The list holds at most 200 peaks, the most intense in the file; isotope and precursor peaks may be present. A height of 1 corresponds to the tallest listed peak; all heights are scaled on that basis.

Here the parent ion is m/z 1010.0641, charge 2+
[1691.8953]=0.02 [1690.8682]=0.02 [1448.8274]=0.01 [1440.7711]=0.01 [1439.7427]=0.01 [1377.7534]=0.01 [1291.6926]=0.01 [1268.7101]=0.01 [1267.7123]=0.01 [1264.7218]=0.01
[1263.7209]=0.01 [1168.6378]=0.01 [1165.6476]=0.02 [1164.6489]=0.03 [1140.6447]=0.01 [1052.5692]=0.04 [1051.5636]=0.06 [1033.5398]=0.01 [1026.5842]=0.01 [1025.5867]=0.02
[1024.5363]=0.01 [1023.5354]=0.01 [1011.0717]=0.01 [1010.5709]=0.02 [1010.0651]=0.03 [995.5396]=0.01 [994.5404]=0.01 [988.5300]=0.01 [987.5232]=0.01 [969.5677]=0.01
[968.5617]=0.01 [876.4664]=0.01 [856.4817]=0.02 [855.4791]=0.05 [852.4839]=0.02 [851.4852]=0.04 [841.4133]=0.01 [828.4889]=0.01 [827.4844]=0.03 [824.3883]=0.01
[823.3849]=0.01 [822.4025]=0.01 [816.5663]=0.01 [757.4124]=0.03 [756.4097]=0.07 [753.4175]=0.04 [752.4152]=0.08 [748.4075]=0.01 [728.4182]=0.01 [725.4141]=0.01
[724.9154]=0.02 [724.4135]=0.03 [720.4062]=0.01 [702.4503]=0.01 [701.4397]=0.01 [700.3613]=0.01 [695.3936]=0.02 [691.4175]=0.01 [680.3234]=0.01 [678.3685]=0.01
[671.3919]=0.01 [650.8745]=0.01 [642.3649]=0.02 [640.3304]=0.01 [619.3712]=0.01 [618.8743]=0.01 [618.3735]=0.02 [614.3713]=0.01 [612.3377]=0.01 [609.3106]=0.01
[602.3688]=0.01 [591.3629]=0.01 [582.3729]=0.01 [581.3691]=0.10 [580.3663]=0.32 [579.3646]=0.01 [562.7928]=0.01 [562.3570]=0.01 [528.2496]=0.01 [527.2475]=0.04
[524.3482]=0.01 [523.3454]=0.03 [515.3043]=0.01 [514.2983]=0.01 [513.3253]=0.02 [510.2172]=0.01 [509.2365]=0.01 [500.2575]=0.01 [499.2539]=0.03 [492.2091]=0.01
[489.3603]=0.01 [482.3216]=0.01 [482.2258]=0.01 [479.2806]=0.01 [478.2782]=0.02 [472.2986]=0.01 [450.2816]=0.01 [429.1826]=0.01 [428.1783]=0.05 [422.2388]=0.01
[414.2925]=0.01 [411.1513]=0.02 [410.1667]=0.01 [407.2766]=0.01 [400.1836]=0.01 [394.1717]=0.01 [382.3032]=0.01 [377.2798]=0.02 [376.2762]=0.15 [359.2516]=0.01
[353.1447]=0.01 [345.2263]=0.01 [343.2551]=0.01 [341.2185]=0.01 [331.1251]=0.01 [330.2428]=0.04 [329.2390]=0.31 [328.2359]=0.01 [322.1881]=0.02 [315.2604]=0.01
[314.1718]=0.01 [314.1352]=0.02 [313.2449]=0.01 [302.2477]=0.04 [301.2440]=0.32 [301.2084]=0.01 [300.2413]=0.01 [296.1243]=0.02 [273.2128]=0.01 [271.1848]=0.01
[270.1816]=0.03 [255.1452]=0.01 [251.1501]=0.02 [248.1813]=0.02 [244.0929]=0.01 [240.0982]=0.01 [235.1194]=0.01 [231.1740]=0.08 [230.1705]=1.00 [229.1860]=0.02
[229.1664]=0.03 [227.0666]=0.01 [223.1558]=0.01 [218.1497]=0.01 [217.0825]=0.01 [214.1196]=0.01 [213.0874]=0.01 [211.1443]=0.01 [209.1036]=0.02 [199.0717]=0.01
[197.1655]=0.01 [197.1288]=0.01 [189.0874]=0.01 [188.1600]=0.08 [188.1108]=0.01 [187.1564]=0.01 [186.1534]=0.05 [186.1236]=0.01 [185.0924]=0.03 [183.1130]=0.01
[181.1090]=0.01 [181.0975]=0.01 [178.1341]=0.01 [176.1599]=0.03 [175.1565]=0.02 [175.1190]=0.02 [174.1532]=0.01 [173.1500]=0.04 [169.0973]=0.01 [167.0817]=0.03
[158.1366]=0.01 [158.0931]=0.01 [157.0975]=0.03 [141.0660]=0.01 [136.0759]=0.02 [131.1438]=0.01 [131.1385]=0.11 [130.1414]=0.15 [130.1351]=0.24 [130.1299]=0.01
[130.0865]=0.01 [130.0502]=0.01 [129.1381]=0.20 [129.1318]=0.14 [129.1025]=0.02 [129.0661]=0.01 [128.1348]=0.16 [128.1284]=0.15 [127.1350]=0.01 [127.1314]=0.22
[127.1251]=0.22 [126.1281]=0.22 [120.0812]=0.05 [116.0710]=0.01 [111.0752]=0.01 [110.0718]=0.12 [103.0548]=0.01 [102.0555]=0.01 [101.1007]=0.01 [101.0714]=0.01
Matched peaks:
ion	m/z
y1 +K[+229.1629]	376.2762
y2 +F	523.3454
y3 +G	580.3663
y4 +D	695.3936
y5 +G	752.4152
y6 +V	851.4852
y7 +E[+14.0157]	994.5404
y8 +G	1051.5636
y9 +L	1164.6489
y10 +V	1263.7209
y11 +N	1377.7534
b1 +[+229.1629]-V	329.2390
b3 +PS	513.3253
b4 +E	642.3649
b5 +N	756.4097
b6 +V	855.4791
b7 +L	968.5617
b8 +G	1025.5867
b9 +E[+14.0157]	1168.6378
b10 +V	1267.7123
y1-NH3	359.2516
y3-H2O	562.3570
y4-NH3	678.3685
a1	301.2440
a4	614.3713
a5	728.4182
a6	827.4844
a9	1140.6447
parent²⁺	1010.0651
internal VG-CO	129.1025
internal VG	157.0975
internal PS-H2O	167.0817
internal PS	185.0924
internal NV-CO	186.1236
internal SE-CO	189.0874
internal SE-H2O	199.0717
internal NV	214.1196
internal SE	217.0825
internal EN	244.0929
internal VLG	270.1816
internal PSE-H2O	296.1243
internal PSE	314.1352
internal LGE[+14.0157]	314.1718
internal SEN	331.1251
internal PSEN	428.1783
internal PSENV	527.2475
internal PSENVL	640.3304
immonium E	102.0555
immonium F	120.0812
cleaved tag	230.1705
reporter ion	126.1281
reporter ion	127.1251
reporter ion	127.1314
reporter ion	127.1350
reporter ion	128.1284
reporter ion	128.1348
reporter ion	129.1318
reporter ion	129.1381
reporter ion	130.1299
reporter ion	130.1351
reporter ion	130.1414
reporter ion	131.1385
reporter ion	131.1438
cleaved tag iso1	231.1740
internal VLG iso1	271.1848
a1 iso1	302.2477
b1 iso1	330.2428
y1 iso1	377.2798
internal PSEN iso1	429.1826
y2 iso1	524.3482
internal PSENV iso1	528.2496
y3 iso1	581.3691
y3 iso2	582.3729
y5 iso1	753.4175
b5 iso1	757.4124
a6 iso1	828.4889
y6 iso1	852.4839
b6 iso1	856.4817
b7 iso1	969.5677
parent²⁺ iso1	1010.5709
parent²⁺ iso2	1011.0717
b8 iso1	1026.5842
y8 iso1	1052.5692
y9 iso1	1165.6476
y10 iso1	1264.7218
b10 iso1	1268.7101
Match: [+229.1629]-VPSENVLGE[+14.0157]VGDGFK[+229.1629] 90%
Elemental formula: C85[13C]8H149N19[15N]2O28
Calculated mass: 2018.1090 Da
Matched intensity: 81%
Taxon: Mus musculus
Order not fixed by the main ion series: P2-S3

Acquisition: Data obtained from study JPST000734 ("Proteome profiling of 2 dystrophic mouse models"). Sampled organism(s): Mus musculus. Recorded for this sample: strain: C57BL/6 background; material: tibialis anterior muscle; health: mixed: healthy and Duchenne muscular dystrophy models; time: 80 weeks of age; multiplexed genotypes: wild type, mdx, mdx52 (3 mice each); fraction: IEF fraction 39. Protein digestion was performed with trypsin. Spectra were acquired by HCD fragmentation; the instrument was Q Exactive.